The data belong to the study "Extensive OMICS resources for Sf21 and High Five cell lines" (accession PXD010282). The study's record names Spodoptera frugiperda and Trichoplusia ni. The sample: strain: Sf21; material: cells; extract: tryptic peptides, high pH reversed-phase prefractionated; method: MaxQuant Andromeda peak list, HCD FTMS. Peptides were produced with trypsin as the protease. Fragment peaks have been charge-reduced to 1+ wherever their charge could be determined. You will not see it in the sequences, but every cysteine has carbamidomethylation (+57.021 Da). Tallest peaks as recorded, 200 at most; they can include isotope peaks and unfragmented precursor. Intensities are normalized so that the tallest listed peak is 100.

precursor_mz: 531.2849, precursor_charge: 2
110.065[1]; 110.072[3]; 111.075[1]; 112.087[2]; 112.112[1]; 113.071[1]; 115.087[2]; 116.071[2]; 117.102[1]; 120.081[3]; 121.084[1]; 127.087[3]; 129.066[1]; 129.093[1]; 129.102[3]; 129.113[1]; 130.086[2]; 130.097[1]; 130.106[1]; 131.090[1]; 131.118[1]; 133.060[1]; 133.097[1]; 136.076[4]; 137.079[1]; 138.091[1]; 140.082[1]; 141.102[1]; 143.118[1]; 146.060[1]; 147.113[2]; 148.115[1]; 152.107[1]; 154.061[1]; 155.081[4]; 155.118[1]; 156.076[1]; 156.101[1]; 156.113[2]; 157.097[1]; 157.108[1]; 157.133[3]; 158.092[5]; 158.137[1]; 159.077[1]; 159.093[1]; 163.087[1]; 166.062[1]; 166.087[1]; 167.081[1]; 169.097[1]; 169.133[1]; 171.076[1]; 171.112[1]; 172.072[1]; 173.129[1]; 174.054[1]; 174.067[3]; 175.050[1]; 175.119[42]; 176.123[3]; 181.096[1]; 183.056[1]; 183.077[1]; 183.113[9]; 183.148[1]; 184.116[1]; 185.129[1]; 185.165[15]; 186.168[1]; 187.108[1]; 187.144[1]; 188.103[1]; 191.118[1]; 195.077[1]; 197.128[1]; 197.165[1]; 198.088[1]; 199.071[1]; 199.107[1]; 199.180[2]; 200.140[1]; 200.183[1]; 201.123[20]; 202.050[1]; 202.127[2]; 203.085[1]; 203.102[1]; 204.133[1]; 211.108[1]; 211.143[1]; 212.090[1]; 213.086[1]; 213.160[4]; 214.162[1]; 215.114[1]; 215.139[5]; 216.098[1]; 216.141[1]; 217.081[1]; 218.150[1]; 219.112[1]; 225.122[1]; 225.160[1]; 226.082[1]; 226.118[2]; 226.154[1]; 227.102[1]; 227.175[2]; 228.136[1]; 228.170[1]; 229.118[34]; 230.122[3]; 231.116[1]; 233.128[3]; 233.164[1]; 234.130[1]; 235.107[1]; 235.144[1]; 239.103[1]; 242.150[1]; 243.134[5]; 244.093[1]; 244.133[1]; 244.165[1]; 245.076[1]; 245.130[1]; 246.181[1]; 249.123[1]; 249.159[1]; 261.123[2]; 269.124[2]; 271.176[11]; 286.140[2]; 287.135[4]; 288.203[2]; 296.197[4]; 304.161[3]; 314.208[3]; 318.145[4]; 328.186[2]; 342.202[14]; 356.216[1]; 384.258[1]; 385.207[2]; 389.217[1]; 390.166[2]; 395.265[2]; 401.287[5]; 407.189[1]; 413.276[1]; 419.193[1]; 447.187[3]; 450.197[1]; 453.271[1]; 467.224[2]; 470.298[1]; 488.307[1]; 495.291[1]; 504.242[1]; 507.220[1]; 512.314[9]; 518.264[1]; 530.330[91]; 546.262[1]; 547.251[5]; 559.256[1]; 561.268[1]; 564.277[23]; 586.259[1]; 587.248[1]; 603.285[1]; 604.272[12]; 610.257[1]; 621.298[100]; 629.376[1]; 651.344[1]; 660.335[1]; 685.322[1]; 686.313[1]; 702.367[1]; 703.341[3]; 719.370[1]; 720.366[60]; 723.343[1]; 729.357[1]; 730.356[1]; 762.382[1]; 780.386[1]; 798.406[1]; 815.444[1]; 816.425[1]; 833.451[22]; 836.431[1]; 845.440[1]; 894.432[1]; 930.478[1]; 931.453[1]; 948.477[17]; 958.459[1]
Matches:
1. LDIVGPYER 99%
Chemical formula: C48H76N12O15; Intensity explained: 66%; Bond coverage: 8 of 8; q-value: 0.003; Species: Spodoptera frugiperda; Observed mass: 1060.555 Da; Order not fixed by the main ion series: none
Ion assignments:
* 112.087 = imm. R-NH3
* 127.087 = GP-CO internal
* 129.102 = VG-CO internal
* 129.113 = imm. R
* 136.076 = imm. Y
* 137.079 = imm. Y 13C
* 155.081 = GP internal
* 157.097 = VG internal
* 157.108 = y1-H2O
* 158.092 = y1-NH3
* 159.093 = y1-NH3 13C
* 175.119 = y1
* 176.123 = y1 13C
* 185.165 = IV-CO internal
* 186.168 = IV-CO internal 13C
* 201.123 = a2
* 202.127 = a2 13C
* 211.108 = b2-H2O
* 213.160 = IV internal
* 214.162 = IV internal 13C
* 229.118 = b2
* 230.122 = b2 13C
* 233.128 = PY-CO internal
* 234.130 = PY-CO internal 13C
* 261.123 = PY internal
* 287.135 = y2-NH3
* 304.161 = y2
* 314.208 = a3
* 318.145 = GPY internal
* 328.186 = DIV internal
* 342.202 = b3
* 385.207 = DIVG internal
* 390.166 = PYE internal
* 447.187 = GPYE internal
* 450.197 = y3-NH3
* 467.224 = y3
* 546.262 = y4-H2O
* 547.251 = y4-NH3
* 564.277 = y4
* 603.285 = y5-H2O
* 604.272 = y5-NH3
* 621.298 = y5
* 703.341 = y6-NH3
* 720.366 = y6
* 815.444 = y7-H2O
* 816.425 = y7-NH3
* 833.451 = y7
* 931.453 = y8-NH3
* 948.477 = y8